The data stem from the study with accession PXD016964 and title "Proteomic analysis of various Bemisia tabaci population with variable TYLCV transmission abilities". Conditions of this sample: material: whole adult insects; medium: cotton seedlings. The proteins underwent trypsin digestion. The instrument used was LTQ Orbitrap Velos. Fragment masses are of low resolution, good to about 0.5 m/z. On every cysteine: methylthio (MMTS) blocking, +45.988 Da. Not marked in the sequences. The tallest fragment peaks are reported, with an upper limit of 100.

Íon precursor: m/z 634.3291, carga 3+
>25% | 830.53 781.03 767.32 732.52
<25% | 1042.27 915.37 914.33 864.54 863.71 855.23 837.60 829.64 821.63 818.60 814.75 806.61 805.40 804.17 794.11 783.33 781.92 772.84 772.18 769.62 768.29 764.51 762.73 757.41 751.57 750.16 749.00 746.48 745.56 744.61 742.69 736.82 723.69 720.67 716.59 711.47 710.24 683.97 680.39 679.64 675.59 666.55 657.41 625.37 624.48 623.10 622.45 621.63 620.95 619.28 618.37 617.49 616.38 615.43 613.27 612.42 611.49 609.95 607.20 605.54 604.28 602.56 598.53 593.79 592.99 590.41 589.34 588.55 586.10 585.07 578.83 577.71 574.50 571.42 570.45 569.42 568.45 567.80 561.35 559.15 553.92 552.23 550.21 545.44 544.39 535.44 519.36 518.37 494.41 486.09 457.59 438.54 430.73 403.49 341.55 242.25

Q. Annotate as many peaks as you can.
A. y4 (552.23); y5 +Q (680.39); y6 +S (767.32); y7 +F (914.33); y9^2 +NQ (578.83); y11^2 +PI (683.97); y12^2 +P (732.52); y13^2 +P (781.03); y14^2 +V (830.53); b2 +LK (242.25); b5 +VPP (535.44); b7 +PI (745.56); b9^2 +NQ (494.41); b10^2 +F (567.80); b11^2 +S (611.49); b12^2 +Q (675.59); b13^2 +C (750.16); b14^2 +L (806.61); b5-NH3 (518.37); b6-NH3 (615.43); b7 isotope (746.48); y6 isotope (768.29); y7 isotope (915.37)

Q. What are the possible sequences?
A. LKVPPPINQFSQCLDR
Estimated confidence: secure
Competing matches: none